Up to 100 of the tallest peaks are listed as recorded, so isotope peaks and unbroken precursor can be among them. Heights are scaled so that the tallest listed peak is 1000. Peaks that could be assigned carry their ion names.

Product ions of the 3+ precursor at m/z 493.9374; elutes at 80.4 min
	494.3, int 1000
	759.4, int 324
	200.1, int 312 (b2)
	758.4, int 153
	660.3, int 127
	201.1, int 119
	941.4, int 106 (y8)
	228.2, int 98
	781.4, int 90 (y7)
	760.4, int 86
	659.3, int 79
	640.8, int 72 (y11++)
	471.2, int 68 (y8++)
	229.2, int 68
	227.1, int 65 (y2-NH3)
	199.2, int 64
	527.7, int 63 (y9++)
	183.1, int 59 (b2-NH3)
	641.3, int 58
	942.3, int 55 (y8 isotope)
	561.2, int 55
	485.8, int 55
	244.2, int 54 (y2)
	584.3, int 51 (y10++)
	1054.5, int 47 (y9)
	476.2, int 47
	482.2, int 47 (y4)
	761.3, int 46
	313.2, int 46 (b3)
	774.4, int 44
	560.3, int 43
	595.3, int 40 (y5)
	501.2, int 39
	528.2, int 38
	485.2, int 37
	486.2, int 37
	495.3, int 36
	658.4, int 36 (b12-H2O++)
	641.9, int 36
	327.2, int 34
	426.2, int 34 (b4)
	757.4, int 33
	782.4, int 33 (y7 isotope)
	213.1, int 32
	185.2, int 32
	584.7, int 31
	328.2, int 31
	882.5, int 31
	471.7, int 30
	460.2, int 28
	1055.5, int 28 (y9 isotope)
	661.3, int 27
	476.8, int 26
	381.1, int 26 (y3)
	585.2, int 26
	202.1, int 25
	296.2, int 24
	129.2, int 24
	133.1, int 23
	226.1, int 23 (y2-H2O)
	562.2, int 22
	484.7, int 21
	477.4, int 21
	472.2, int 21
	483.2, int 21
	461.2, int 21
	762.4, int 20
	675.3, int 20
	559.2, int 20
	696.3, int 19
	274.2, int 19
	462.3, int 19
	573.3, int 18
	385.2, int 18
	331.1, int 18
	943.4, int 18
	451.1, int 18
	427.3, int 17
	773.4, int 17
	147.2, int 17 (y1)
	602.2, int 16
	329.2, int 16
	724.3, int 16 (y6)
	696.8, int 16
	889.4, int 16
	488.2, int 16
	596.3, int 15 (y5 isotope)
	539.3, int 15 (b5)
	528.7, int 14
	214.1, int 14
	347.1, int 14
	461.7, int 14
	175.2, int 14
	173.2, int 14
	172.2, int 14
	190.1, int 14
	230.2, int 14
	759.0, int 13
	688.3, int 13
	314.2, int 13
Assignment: AQILIC(cam)GEITHPK
Conf.: very high, 99%
Modifications: carbamidomethylation on C6
Monoisotopic mass: 1478.7915 Da
Mass error: -0.8 ppm
Explained intensity: 27%
Backbone bonds with an ion: 11 of 12
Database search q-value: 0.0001
Source protein: SPATS2-like protein (Spats2l, Q91WJ7)
Location: 346-358
Measured neutral mass: 1478.790 Da
Residues whose order the peaks leave open: A1-Q2

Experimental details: Sampled organism(s): Mus musculus. Proteins were digested with trypsin. Fragment spectra were generated by HCD and measured on Orbitrap Fusion Lumos. Expect fragment mass errors of up to 0.5 m/z.